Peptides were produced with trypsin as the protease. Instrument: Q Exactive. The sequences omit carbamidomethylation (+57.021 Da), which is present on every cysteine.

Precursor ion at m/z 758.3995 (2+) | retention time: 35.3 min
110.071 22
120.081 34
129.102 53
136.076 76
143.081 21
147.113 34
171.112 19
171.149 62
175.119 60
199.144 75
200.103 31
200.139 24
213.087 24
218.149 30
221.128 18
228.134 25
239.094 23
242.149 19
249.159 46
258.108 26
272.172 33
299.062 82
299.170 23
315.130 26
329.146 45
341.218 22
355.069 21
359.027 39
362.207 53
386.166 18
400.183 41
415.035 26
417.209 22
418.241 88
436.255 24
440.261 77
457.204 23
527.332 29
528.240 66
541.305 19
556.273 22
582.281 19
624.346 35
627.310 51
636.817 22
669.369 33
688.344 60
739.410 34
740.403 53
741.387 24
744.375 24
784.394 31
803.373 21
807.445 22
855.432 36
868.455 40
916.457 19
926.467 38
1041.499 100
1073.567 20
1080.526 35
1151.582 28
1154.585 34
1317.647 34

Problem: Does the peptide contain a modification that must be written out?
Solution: None to report.

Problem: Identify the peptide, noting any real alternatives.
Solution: VVYIDAADQTPPAR (90%)

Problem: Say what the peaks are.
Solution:
m/z 136.076: imm Y
m/z 171.149: a2
m/z 175.119: y1
m/z 199.144: b2
m/z 258.108: internal DAA
m/z 315.130: internal ADQ
m/z 362.207: b3
m/z 386.166: internal AADQ
m/z 440.261: y4
m/z 541.305: y5
m/z 669.369: y6
m/z 784.394: y7
m/z 855.432: y8
m/z 926.467: y9
m/z 1041.499: y10
m/z 1154.585: y11
m/z 1317.647: y12
Probable second peptide in the scan: RLTGVPDEPDAFAK [z=2] - y1 147.113, y2 218.149, y4 436.255, b5 527.332, b7 739.410, b8 868.455, b10 1080.526